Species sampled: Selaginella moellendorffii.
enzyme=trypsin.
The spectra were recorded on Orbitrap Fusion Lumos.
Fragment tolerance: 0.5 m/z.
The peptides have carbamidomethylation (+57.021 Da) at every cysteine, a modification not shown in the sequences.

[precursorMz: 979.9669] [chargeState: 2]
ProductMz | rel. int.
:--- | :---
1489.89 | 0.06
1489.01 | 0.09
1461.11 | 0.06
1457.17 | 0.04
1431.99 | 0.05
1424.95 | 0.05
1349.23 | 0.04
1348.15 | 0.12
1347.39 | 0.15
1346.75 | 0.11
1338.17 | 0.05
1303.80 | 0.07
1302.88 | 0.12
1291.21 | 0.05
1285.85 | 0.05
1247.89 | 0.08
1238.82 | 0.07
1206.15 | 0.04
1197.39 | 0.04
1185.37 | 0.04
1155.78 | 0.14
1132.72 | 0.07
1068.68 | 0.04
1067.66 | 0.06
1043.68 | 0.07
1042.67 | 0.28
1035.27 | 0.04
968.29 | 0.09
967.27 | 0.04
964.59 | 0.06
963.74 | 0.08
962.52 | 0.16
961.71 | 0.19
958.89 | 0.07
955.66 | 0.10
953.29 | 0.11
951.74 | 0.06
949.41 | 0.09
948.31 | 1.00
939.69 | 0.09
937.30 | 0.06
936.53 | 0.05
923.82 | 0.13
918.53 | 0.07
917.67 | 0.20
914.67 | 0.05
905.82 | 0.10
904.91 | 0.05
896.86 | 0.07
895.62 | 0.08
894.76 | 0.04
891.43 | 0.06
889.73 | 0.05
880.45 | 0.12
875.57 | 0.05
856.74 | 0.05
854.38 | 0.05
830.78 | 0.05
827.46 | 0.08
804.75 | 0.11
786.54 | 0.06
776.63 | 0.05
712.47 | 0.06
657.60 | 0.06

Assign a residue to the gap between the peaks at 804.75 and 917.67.
Observed 112.92, residue mass 113.08, matched to leucine or isoleucine (L/I).

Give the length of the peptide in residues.
Peptide length = 17 residues.

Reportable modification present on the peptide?
Yes; oxidation on M13 and oxidation on M14.

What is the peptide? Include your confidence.
LPFLGEFISQDAM[Oxidation]M[Oxidation]AEK (confidence 99%)

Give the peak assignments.
y9 at 1042.67 | b8 at 917.67 | y10 at 1155.78 | y16^2+ at 923.82 | y11 at 1302.88 | b7 at 804.75 | y8 at 955.66 | y13 at 1489.01 | b11 at 1247.89 | y7 at 827.46 | y9 isotope at 1043.68 | y11 isotope at 1303.80 | b8 isotope at 918.53 | b10 at 1132.72 | b7-H2O at 786.54 | b6 at 657.60 | y13 isotope at 1489.89 | y6 at 712.47 | y11-NH3 at 1285.85 | y12 at 1431.99 | a7 at 776.63

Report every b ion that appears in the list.
b6, b7, b8, b10 and b11.

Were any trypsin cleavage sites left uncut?
Missed sites: 0.

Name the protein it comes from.
AB hydrolase-1 domain-containing protein (SELMODRAFT_235851, D8T2A8), residues 200 to 216 (other genes whose proteins hold it: 1).